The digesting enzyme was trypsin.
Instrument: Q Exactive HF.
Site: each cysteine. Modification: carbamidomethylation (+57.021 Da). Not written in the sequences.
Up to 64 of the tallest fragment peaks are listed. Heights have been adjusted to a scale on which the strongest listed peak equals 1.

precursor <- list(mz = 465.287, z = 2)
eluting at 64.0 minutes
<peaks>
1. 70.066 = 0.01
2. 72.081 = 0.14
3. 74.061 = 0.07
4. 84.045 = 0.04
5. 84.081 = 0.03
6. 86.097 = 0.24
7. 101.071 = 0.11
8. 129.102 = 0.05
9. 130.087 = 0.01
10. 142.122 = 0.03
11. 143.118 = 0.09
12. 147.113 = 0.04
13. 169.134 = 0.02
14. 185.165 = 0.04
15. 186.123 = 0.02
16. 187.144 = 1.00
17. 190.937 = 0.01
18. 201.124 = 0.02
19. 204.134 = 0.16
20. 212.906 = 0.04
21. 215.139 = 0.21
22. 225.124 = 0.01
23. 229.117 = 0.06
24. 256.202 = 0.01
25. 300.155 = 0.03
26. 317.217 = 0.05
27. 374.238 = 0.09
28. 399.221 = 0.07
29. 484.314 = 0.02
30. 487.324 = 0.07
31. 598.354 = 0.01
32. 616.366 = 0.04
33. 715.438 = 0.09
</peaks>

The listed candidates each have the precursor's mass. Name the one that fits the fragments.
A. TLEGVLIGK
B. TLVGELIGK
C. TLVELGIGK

C, sequence TLVELGIGK.

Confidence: 99%
Peak assignments:
ion	m/z
imm. V	72.081
a1	74.061
imm. E-H2O	84.045
imm. K-NH3	84.081
imm. L/I	86.097
y1-H2O	129.102
y1-NH3	130.087
y1	147.113
y2-H2O	186.123
a2	187.144
internal VE-CO	201.124
y2	204.134
b2	215.139
internal VE	229.117
internal ELG	300.155
y3	317.217
y4	374.238
internal VELG	399.221
y5	487.324
y6-H2O	598.354
y6	616.366
y7	715.438